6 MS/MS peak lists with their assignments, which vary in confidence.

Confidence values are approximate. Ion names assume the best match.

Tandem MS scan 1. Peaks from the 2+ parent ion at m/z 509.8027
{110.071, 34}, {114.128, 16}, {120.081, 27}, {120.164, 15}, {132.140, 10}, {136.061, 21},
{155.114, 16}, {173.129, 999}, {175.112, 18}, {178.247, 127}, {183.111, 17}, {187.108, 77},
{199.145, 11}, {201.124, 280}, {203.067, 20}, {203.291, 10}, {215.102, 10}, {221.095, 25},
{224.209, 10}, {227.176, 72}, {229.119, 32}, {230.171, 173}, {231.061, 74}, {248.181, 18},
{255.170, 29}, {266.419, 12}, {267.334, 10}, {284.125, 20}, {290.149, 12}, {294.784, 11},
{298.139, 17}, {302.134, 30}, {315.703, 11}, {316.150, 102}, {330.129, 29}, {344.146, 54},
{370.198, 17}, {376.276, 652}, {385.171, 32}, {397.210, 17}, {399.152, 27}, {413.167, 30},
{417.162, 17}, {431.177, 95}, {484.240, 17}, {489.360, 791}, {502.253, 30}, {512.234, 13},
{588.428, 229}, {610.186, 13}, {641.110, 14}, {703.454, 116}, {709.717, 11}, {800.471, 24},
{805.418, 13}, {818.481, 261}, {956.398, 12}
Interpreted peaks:
376.276: y1
489.360: y2
588.428: y3
703.454: y4
818.481: y5
201.124: b2
316.150: b3
431.177: b4
800.471: y5-H2O
183.111: b2-H2O
298.139: b3-H2O
413.167: b4-H2O
512.234: b5-H2O
173.129: a2
187.108: int(VD-CO)
203.067: int(DD-CO)
215.102: int(VD)
231.061: int(DD)
330.129: int(VDD)
230.171: tag ion
Candidates: {"TVDDVIK[TMT6plex]": "98%"}
Chemical formula: C42[13C]4H80N9[15N]O15
Calculated monoisotopic mass: 1017.5909 Da
Mass error: -0.1 ppm
Source protein: Charged multivesicular body protein 2b (CHMP2B, Q9UQN3)
Measured neutral mass: 1017.591 Da
Order not shown by the fragments: T1-V2

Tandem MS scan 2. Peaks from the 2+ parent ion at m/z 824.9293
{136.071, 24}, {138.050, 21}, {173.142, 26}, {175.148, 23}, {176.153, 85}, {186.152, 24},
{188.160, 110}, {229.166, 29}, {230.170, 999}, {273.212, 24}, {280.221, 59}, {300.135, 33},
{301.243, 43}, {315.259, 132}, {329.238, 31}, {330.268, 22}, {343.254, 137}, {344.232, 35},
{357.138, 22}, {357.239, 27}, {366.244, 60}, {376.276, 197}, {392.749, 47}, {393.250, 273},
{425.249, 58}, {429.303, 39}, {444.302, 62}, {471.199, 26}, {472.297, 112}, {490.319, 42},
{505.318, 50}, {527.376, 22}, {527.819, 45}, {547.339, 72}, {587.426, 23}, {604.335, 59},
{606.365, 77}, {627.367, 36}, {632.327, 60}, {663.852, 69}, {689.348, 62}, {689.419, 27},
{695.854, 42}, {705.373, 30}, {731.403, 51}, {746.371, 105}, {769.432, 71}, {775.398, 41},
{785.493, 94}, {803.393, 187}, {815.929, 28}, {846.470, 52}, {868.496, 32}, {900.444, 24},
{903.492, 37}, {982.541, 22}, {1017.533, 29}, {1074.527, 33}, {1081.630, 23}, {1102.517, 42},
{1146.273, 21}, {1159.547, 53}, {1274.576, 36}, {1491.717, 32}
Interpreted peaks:
376.276: y1
490.319: y2
547.339: y3
846.470: y5
903.492: y6
1017.533: y8
343.254: b1
472.297: b2
632.327: b3
689.348: b4
746.371: b5
803.393: b6
900.444: b7
1102.517: b8
1159.547: b9
731.403: y4-H2O
315.259: a1
444.302: a2
604.335: a3
775.398: a6
1074.527: a8
815.929: prec-H2O 2+
471.199: int(PW[Oxidation]GN)
230.170: tag ion
Candidates: {"[TMT6plex]-LEC[Carbamidomethyl]GGGPW[Oxidation]GNK[TMT6plex]": "75%"}
Measured neutral mass: 1647.844 Da

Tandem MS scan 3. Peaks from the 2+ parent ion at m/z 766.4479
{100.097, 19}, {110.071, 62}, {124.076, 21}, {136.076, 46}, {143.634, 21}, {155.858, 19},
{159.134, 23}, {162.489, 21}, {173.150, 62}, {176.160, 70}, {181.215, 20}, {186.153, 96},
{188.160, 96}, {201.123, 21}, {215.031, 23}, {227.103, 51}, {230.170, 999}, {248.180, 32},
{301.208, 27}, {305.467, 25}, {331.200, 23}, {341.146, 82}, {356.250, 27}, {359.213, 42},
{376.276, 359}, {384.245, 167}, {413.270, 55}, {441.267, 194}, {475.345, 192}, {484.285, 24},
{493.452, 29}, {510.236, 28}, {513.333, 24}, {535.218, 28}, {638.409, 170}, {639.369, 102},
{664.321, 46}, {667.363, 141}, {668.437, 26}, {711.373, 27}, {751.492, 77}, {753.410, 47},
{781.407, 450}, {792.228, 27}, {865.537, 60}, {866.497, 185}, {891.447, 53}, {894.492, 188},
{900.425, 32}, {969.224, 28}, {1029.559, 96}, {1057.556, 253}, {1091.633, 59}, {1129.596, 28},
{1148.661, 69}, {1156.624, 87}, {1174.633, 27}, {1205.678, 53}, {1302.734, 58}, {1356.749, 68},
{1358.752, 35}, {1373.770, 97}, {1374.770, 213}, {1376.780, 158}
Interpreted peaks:
376.276: y1
475.345: y2
638.409: y3
751.492: y4
865.537: y5
1091.633: y7
1148.661: y8
1205.678: y9
384.245: b2
441.267: b3
667.363: b5
781.407: b6
894.492: b7
1057.556: b8
1156.624: b9
356.250: a2
413.270: a3
639.369: a5
753.410: a6
866.497: a7
1029.559: a8
227.103: int(PE)
341.146: int(PEN)
136.076: Y immonium
230.170: tag ion
Candidates: {"[TMT6plex]-PGGPENLYVK[TMT6plex]": "99%"}
Chemical formula: C65[13C]8H116N14[15N]2O19
Calculated monoisotopic mass: 1530.8812 Da
Mass error: +0.0 ppm
Source protein: Quinone oxidoreductase PIG3 (TP53I3, Q53FA7)
Measured neutral mass: 1530.881 Da
Order not shown by the fragments: P4-E5

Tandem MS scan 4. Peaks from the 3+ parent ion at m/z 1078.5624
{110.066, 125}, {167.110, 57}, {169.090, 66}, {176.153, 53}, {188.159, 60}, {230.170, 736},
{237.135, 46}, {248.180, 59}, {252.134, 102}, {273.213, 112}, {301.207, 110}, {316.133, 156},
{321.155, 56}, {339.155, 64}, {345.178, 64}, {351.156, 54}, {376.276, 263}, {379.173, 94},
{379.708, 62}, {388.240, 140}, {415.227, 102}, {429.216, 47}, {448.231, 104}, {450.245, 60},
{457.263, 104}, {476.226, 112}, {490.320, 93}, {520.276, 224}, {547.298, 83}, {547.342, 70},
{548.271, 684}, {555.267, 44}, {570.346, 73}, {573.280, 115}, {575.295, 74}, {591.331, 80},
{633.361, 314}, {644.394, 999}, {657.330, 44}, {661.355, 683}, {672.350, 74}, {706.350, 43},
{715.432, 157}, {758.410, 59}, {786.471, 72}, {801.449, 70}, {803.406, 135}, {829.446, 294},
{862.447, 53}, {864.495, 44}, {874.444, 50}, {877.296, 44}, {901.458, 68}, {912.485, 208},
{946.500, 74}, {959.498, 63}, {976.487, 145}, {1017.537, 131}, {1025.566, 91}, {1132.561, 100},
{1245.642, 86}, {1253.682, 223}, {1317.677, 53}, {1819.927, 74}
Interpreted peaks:
376.276: y1
490.320: y2
547.342: y3
644.394: y4
715.432: y5
786.471: y6
946.500: y7
1017.537: y8
1132.561: y9
1245.642: y10
1819.927: y16
301.207: b1
388.240: b2
548.271: b3
661.355: b4
758.410: b5
829.446: b6
976.487: b7
1317.677: b10
901.458: y16-H2O 2+
912.485: b7-CH4SO
1025.566: b8-CH4SO
1253.682: b10-CH4SO
273.213: a1
520.276: a3
633.361: a4
801.449: a6
237.135: int(HV)
252.134: int(PPG)
316.133: int(PAM[Oxidation])
379.173: int(PGSH)
429.216: int(LPAM[Oxidation])
476.226: int(PPGSH)
573.280: int(PPPGSH)
575.295: int(PPGSHV)
591.331: int(PGSHVI)
657.330: int(PAM[Oxidation]LLD)
230.170: tag ion
Candidates: {"[TMT6plex]-ASC[Carbamidomethyl]LPAM[Oxidation]LLDPPPGSHVIDAC[Carbamidomethyl]AAPGNK[TMT6plex]": "90%"}
Chemical formula: C134[13C]8H231N35[15N]2O42S3
Calculated monoisotopic mass: 3232.6449 Da
Mass error: +6.3 ppm
Source protein: 28S rRNA (cytosine-C(5))-methyltransferase (NSUN5, Q96P11)
Measured neutral mass: 3232.665 Da
Order not shown by the fragments: L8-D10, P12-V17

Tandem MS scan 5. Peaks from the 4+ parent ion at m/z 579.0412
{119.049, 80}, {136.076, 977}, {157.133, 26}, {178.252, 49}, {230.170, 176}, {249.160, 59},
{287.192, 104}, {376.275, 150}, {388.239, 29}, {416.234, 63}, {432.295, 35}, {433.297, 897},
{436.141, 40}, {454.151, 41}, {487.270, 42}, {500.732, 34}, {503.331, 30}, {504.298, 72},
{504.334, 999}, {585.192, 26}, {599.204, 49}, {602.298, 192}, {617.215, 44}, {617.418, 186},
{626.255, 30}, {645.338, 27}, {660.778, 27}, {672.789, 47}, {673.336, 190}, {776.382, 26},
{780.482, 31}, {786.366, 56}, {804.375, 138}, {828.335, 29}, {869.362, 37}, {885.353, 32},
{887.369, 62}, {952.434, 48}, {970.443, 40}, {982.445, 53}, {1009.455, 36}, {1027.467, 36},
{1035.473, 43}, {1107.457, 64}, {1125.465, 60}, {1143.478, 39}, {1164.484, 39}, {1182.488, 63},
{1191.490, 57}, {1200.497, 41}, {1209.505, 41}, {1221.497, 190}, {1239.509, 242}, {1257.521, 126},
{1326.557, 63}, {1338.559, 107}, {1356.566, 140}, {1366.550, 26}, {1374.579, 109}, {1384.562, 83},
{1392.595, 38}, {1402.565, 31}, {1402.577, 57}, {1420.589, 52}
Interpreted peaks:
376.275: y1
433.297: y2
504.334: y3
617.418: y4
780.482: y5
287.192: b1
416.234: b2
487.270: b3
602.298: b4
673.336: b5
804.375: b6
1143.478: b9
1200.497: b10
1257.521: b11
1420.589: b12
786.366: b6-H2O
1125.465: b9-H2O
1182.488: b10-H2O
1239.509: b11-H2O
1402.577: b12-H2O
388.239: a2
645.338: a5
776.382: a6
1392.595: a12
136.076: Y immonium
230.170: tag ion
Candidates: {"[TMT6plex]-GEADAMSLDGGYLYIAGK[TMT6plex] and an aluminium ion in place of three protons (+23.958 Da), position not fixed by the fragments": "90%"}
Source protein: Serotransferrin (TF, Q29443)
Measured neutral mass: 2312.136 Da

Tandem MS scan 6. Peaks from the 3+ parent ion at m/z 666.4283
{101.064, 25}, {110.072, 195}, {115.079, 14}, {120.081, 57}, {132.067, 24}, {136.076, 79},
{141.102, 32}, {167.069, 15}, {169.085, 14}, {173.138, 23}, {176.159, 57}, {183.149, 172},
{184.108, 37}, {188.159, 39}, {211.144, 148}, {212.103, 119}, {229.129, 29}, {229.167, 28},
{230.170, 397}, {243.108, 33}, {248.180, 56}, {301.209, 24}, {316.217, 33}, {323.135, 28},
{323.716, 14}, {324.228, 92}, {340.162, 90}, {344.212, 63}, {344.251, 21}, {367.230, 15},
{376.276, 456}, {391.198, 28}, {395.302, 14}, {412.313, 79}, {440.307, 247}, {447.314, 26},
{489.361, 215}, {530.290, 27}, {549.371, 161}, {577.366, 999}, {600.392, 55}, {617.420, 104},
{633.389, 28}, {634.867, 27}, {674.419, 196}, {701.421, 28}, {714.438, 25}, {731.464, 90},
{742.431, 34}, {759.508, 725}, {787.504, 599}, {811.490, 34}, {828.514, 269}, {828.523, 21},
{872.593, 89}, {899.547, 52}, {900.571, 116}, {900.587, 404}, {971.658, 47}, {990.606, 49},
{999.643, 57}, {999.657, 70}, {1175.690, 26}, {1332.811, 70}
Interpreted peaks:
376.276: y1
489.361: y2
617.420: y3
731.464: y4
828.514: y5
899.547: y6
440.307: b2
577.366: b3
674.419: b4
787.504: b5
900.587: b6
999.657: b7
600.392: y3-NH3
714.438: y4-NH3
412.313: a2
549.371: a3
759.508: a5
872.593: a6
971.658: a7
183.149: int(PL-CO)
184.108: int(PN-CO)
211.144: int(PL)
212.103: int(PN)
243.108: int(NQ)
324.228: int(PLL)
340.162: int(PNQ)
110.072: H immonium
230.170: tag ion
Candidates: {"[TMT6plex]-PLHPLLVVAPNQLK[TMT6plex]": "99%"}
Chemical formula: C89[13C]8H163N21[15N]2O21
Calculated monoisotopic mass: 1996.2603 Da
Mass error: +1.4 ppm
Source protein: Zinc phosphodiesterase ELAC protein 2 (ELAC2, Q9BQ52)
Measured neutral mass: 1996.263 Da
Order not shown by the fragments: P1-L2

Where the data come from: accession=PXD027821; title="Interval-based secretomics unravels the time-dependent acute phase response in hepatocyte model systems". Species of origin: Homo sapiens. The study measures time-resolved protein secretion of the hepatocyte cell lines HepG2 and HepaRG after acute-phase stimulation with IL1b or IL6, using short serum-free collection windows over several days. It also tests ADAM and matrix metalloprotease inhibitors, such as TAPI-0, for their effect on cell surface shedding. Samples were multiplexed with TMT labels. Peptides were produced with trypsin as the protease. MS/MS acquired on Q Exactive.